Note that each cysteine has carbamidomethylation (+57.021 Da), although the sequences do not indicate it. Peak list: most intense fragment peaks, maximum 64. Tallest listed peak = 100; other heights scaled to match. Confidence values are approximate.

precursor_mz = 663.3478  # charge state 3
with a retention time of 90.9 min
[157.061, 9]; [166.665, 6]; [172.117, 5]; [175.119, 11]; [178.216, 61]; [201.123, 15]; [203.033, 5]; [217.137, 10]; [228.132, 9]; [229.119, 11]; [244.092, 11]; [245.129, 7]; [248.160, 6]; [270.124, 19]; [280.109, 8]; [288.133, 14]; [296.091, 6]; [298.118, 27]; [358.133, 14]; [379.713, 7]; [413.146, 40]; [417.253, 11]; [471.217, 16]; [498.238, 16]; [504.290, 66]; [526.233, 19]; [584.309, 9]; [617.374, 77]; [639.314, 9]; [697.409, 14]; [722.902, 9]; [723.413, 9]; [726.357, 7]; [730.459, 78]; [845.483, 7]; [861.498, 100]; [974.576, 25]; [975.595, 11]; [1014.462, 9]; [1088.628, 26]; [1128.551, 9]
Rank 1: EWDLLNENIMLLSK[+114.0429]R
Certainty: near certain
PTMs: a diglycine remnant of ubiquitin on K14 | Explained intensity: 70% | Backbone bonds with an ion: 9 of 14 | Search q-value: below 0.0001 | Protein match: 26S proteasome non-ATPase regulatory subunit 12 (PSMD12, O00232) | Residues whose order the peaks leave open: E1-L4, L5-E7
Peak identities: 175.12 is y1; 201.12 is int(LS); 228.13 is int(LN); 229.12 is int(DL); 244.09 is int(NE); 288.13 is a2; 298.12 is b2-H2O; 413.15 is b3-H2O; 417.25 is y2; 471.22 is int(LNEN); 504.29 is y3; 526.23 is b4-H2O; 617.37 is y4; 639.31 is b5-H2O; 722.90 is y11^2; 730.46 is y5; 861.50 is y6; 974.58 is y7; 1014.46 is b8; 1088.63 is y8

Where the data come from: organism=Homo sapiens. The digestion used trypsin. MS2 spectra: HCD, acquired on Orbitrap Fusion Lumos.